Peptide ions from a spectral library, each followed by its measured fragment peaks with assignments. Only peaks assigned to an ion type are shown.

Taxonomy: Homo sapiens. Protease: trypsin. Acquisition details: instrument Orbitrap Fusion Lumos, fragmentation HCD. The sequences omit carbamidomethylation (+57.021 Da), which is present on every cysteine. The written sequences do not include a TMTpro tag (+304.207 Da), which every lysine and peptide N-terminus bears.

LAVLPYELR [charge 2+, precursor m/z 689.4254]
BEGIN PEAKS
1) 136.076;9 <immonium Y>
2) 158.092;11 <y1-NH3>
3) 175.119;78 <y1>
4) 271.177;8 <y2-NH3>
5) 288.203;100 <y2>
6) 305.214;23 <intact tag>
7) 390.166;29 <internal PYE>
8) 390.304;30 <a1>
9) 417.246;5 <y3>
10) 418.299;53 <b1>
11) 489.336;41 <b2>
12) 503.251;8 <internal LPYE>
13) 588.405;73 <b3>
14) 660.335;20 <y5-NH3>
15) 673.492;6 <a4>
16) 677.362;21 <y5>
17) 701.489;92 <b4>
18) 790.445;13 <y6>
19) 889.515;8 <y7>
20) 960.550;21 <y8>
END PEAKS
Reliability: 99%

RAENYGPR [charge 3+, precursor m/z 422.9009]
BEGIN PEAKS
1) 136.076;76 <immonium Y>
2) 175.119;46 <y1>
3) 231.161;37 <b1++>
4) 255.145;74 <y2-NH3>
5) 312.166;42 <y3-NH3>
6) 329.193;61 <y3>
7) 388.221;58 <b4++>
8) 469.754;31 <b5++>
9) 475.226;35 <y4-NH3>
10) 498.264;68 <b6++>
11) 515.326;43 <b2-NH3>
12) 606.299;52 <y5>
13) 806.378;100 <y7>
END PEAKS
Reliability: 98%

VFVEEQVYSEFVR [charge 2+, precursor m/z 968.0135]
BEGIN PEAKS
1) 136.076;6 <immonium Y>
2) 175.119;41 <y1>
3) 257.161;6 <y2-NH3>
4) 305.214;26 <intact tag>
5) 364.150;6 <internal SEF>
6) 376.288;41 <a1>
7) 404.229;8 <y3-NH3>
8) 404.283;100 <b1>
9) 421.256;24 <y3>
10) 551.352;39 <b2>
11) 637.330;8 <y5>
12) 650.420;26 <b3>
13) 779.463;24 <b4>
14) 800.393;13 <y6>
15) 899.461;9 <y7>
16) 908.505;14 <b5>
17) 909.509;15 <b5 iso1>
18) 1027.520;26 <y8>
19) 1028.523;30 <y8 iso1>
20) 1036.563;23 <b6>
21) 1135.632;14 <b7>
22) 1156.562;27 <y9>
23) 1157.565;34 <y9 iso1>
24) 1285.604;21 <y10>
25) 1384.673;18 <y11>
26) 1531.741;35 <y12>
END PEAKS
Reliability: 99%

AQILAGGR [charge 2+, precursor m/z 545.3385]
BEGIN PEAKS
1) 112.087;4 <immonium R-NH3>
2) 158.092;27 <y1-NH3>
3) 175.119;53 <y1>
4) 215.114;13 <y2-NH3>
5) 232.141;7 <y2>
6) 242.150;8 <internal LAG>
7) 272.135;38 <y3-NH3>
8) 289.162;14 <y3>
9) 305.214;19 <intact tag>
10) 343.173;26 <y4-NH3>
11) 348.257;11 <a1>
12) 355.234;4 <internal QIL>
13) 360.199;24 <y4>
14) 376.252;30 <b1>
15) 456.257;9 <y5-NH3>
16) 473.283;19 <y5>
17) 504.311;70 <b2>
18) 536.334;12 <p-H2O++>
19) 536.828;11 <p-NH3++>
20) 569.341;6 <y6-NH3>
21) 586.367;20 <y6>
22) 589.400;14 <a3>
23) 617.394;100 <b3>
24) 697.399;8 <y7-NH3>
25) 702.483;5 <a4>
26) 714.425;33 <y7>
27) 730.478;50 <b4>
28) 801.515;31 <b5>
29) 858.539;9 <b6>
END PEAKS
Reliability: 99%